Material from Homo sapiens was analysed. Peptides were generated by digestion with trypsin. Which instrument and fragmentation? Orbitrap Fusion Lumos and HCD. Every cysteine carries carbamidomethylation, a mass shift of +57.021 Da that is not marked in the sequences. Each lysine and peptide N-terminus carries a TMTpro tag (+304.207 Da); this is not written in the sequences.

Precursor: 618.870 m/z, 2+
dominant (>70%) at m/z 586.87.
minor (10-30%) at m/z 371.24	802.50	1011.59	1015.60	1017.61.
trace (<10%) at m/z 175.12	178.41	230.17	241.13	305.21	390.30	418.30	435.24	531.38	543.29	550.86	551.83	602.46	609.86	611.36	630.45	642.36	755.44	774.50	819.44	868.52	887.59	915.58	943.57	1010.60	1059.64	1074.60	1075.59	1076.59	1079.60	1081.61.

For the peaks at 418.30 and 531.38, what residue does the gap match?
Here the gap is 113.08, a match for leucine or isoleucine (L/I) with its residue mass of 113.08.

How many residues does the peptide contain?
Peptide length = 8 residues.

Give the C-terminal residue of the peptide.
Arginine, i.e. R.

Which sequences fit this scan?
ILVGDLM[Oxidation]R
Confidence: 99%
Alternatives: -

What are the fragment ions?
175.12 y1, 305.21 whole tag, 371.24 y3-CH4SO, 390.30 a1, 418.30 b1, 435.24 y3, 531.38 b2, 543.29 y5-CH4SO, 586.87 precursor-CH4SO 2+, 602.46 a3, 609.86 precursor-H2O 2+, 630.45 b3, 642.36 y6-CH4SO, 755.44 y7-CH4SO, 774.50 a5, 802.50 b5, 819.44 y7, 887.59 a6, 915.58 b6

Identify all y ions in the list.
y1, y3 and y7.

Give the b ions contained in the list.
b1, b2, b3, b5 and b6.

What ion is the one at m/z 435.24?
The peak at m/z 435.24 is the ion y3, which here means the last 3 residues (LMR), charge 1+.